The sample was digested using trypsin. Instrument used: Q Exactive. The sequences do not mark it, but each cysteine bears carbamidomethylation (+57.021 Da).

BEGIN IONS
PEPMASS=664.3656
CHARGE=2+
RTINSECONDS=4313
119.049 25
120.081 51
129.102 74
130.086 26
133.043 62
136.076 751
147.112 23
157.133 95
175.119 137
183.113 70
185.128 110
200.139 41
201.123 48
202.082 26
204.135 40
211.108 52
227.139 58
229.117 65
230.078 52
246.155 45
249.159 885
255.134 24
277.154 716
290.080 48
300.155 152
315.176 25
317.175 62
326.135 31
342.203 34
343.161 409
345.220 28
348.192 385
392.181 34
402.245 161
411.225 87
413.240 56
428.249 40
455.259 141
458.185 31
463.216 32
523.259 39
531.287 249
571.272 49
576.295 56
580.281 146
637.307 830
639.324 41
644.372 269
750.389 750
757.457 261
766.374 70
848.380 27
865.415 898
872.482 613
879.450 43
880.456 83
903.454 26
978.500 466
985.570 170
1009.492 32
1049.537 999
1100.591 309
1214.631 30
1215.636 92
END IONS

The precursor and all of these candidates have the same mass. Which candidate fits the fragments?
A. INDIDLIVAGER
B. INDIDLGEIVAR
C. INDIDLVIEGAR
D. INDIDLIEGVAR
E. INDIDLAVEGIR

It is D, INDIDLIEGVAR.

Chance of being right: 0.99
Fragment ions: y1 at 175.119, a2 at 200.139, b2-17 at 211.108, y2 at 246.155, internal IEG at 300.155, b3-17 at 326.135, internal IDL at 342.203, b3 at 343.161, y3 at 345.220, y4 at 402.245, internal LIEG at 413.240, internal NDID at 458.185, y5 at 531.287, b5 at 571.272, y6 at 644.372, y7 at 757.457, y8 at 872.482, y9 at 985.570, y10 at 1100.591, y11 at 1214.631
Likely interfering peptide: YLALDLGGSNFR/2 at m/z 663.35, with b2 at 277.154, b3 at 348.192, y4 at 523.259, y5 at 580.281, y6 at 637.307, y7 at 750.389, y8 at 865.415, y9 at 978.500, y10 at 1049.537